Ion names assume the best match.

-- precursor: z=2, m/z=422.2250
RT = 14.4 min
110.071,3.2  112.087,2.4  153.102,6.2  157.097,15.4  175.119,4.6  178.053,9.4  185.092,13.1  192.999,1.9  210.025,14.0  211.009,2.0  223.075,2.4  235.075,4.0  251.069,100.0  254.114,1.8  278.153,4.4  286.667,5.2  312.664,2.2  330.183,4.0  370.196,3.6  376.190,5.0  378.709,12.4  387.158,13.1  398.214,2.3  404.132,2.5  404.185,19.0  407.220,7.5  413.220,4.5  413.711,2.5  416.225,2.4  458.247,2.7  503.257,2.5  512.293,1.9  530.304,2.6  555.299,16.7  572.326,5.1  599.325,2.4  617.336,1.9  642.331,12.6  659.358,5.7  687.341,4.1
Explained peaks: 112.087 is imm R-NH3; 157.097 is a2; 175.119 is y1; 185.092 is b2; 254.114 is b3-H2O; 278.153 is y5-NH3 2+; 286.667 is y5 2+; 330.183 is y6 2+; 370.196 is y7-NH3 2+; 378.709 is y7 2+; 398.214 is internal PSRG; 413.220 is precursor-H2O 2+; 413.711 is precursor-NH3 2+; 458.247 is y4-NH3; 555.299 is y5-NH3; 572.326 is y5; 642.331 is y6-NH3; 659.358 is y6
Leading candidate: SPSPSRGR (secure)
Calculated mass: 842.4359 Da
Mass error: -0.5 ppm
Matched intensity: 36%
Cleavages seen: 4 of 7
Source protein: Hornerin (HRNR, Q86YZ3)
Taxon: Homo sapiens
Measured neutral mass: 842.435 Da
Stretches of unproven order: P4-G7

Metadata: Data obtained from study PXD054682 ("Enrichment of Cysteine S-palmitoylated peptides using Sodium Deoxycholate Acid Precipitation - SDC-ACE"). Organisms in this study: Acyrthosiphon pisum and Mus musculus. Recorded for this sample: material: tissue membrane protein fraction (pooled TMT mix of six tissues); tmt channels: kidney, heart, brain, liver, brown adipose tissue, white adipose tissue (2 replicates each), tissue mixture; extract: SDC-ACE enriched de-palmitoylated peptides; method: TMTpro labelling, high pH RP fractionation, Orbitrap Exploris 480, HCD; fraction: high pH fraction 01. The protease here was trypsin. The spectra were recorded with HCD fragmentation.